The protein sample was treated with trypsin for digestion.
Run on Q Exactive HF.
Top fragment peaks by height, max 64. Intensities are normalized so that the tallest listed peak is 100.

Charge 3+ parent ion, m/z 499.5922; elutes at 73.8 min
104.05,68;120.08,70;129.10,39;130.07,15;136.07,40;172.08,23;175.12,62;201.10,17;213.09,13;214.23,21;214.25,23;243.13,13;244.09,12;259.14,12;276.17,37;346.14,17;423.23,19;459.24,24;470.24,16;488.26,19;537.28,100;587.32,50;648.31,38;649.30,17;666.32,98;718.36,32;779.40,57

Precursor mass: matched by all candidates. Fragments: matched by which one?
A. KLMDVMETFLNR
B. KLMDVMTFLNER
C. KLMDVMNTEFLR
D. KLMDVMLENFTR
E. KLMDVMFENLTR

Choice D, KLMDVMLENFTR. Matched b and y ions by option: 5 for A, 5 for B, 5 for C, 9 for D and 6 for E.

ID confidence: very strong
Assignments:
- 537.28: y4
- 666.32: y5
- 120.08: imm(F)
- 104.05: imm(M)
- 175.12: y1
- 779.40: y6
- 587.32: b5
- 648.31: y5-H2O
- 276.17: y2
- 718.36: b6
- 423.23: y3
- 488.26: b4
- 346.14: int. MDV
- 649.30: y5-NH3
- 470.24: b4-H2O
- 243.13: int. LE
- 244.09: int. EN
- 259.14: y2-NH3